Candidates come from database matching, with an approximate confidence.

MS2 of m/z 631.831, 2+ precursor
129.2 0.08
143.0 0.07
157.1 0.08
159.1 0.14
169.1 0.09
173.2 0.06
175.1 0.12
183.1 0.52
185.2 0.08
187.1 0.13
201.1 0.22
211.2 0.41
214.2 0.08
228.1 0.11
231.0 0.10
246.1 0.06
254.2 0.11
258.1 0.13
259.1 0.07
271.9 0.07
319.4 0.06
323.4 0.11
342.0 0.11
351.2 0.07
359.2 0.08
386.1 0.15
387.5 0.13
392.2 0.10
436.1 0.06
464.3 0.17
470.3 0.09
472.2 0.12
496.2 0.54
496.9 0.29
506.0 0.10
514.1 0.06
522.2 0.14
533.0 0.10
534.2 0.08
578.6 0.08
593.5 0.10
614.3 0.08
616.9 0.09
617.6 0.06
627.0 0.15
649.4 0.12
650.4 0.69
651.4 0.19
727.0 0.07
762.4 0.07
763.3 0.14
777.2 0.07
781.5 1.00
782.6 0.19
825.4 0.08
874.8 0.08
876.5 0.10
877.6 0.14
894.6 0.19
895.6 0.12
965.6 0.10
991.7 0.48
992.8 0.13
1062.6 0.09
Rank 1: EAAPLMGAYIAR
Certainty: possible
Alternatives: EAAPLMGAYLAR (possible)
I/L variants: identical fragment masses.
Observed mass: 1261.647 Da
Annotated peaks (first sequence):
- 175.1: y1
- 246.1: y2
- 359.2: y3
- 522.2: y4
- 593.5: y5
- 650.4: y6
- 781.5: y7
- 894.6: y8
- 991.7: y9
- 496.2: y9++
- 1062.6: y10
- 201.1: b2
- 157.1: y1-H2O
- 228.1: y2-H2O
- 183.1: b2-H2O
- 254.2: b3-H2O
- 351.2: b4-H2O
- 464.3: b5-H2O
- 173.2: a2
- 651.4: y6 M+1
- 782.6: y7 M+1
- 895.6: y8 M+1
- 992.8: y9 M+1

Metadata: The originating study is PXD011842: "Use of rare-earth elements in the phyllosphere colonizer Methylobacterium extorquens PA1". The sample was taken from Methylorubrum extorquens PA1. The sample: strain: PA1; material: bacterial cells. For digestion, trypsin was used. Instrument: Orbitrap Fusion (fragmentation by HCD). Fragment masses are of low resolution, good to about 0.5 m/z.